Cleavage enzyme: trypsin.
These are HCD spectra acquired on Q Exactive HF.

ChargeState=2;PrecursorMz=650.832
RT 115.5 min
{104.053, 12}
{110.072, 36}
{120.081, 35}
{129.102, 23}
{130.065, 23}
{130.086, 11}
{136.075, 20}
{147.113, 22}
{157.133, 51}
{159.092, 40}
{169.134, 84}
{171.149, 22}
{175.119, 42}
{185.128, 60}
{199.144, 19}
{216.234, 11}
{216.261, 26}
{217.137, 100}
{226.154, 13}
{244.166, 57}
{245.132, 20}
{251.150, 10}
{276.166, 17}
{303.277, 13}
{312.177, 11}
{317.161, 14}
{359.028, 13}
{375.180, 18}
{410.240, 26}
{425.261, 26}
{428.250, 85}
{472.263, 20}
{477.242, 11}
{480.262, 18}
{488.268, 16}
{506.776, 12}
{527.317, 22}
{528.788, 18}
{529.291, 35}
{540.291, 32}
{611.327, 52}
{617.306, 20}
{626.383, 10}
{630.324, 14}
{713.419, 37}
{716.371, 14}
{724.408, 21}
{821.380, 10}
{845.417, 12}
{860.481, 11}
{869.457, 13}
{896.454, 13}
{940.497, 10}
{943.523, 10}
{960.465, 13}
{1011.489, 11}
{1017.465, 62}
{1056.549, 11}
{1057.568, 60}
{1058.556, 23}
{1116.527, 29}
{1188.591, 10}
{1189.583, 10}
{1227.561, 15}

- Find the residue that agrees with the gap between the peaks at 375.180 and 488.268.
  Here the gap is 113.088, a match for leucine or isoleucine (L/I) with its residue mass of 113.084.

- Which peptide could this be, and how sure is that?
  ALVGDEVELPCR 99%

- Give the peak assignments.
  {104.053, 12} [?]
{110.072, 36} [?]
{120.081, 35} [?]
{129.102, 23} [?]
{130.065, 23} [?]
{130.086, 11} [?]
{136.075, 20} [?]
{147.113, 22} [?]
{157.133, 51} [a2]
{159.092, 40} [?]
{169.134, 84} [?]
{171.149, 22} [?]
{175.119, 42} [y1]
{185.128, 60} [b2]
{199.144, 19} [?]
{216.234, 11} [?]
{216.261, 26} [?]
{217.137, 100} [?]
{226.154, 13} [?]
{244.166, 57} [?]
{245.132, 20} [?]
{251.150, 10} [?]
{276.166, 17} [?]
{303.277, 13} [?]
{312.177, 11} [?]
{317.161, 14} [?]
{359.028, 13} [?]
{375.180, 18} [y3]
{410.240, 26} [?]
{425.261, 26} [?]
{428.250, 85} [?]
{472.263, 20} [?]
{477.242, 11} [?]
{480.262, 18} [?]
{488.268, 16} [y4]
{506.776, 12} [?]
{527.317, 22} [?]
{528.788, 18} [?]
{529.291, 35} [?]
{540.291, 32} [?]
{611.327, 52} [?]
{617.306, 20} [y5]
{626.383, 10} [?]
{630.324, 14} [?]
{713.419, 37} [?]
{716.371, 14} [y6]
{724.408, 21} [?]
{821.380, 10} [?]
{845.417, 12} [y7]
{860.481, 11} [?]
{869.457, 13} [?]
{896.454, 13} [?]
{940.497, 10} [?]
{943.523, 10} [?]
{960.465, 13} [?]
{1011.489, 11} [?]
{1017.465, 62} [y9]
{1056.549, 11} [?]
{1057.568, 60} [?]
{1058.556, 23} [?]
{1116.527, 29} [y10]
{1188.591, 10} [?]
{1189.583, 10} [?]
{1227.561, 15} [?]

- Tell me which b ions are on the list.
  b2.

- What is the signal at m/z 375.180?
  m/z 375.180 is y3: the last 3 residues (PCR), charge 1+.

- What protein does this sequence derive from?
  Myelin-oligodendrocyte glycoprotein (MOG, Q16653), residues 43 to 54.

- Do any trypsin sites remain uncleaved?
  Zero missed sites.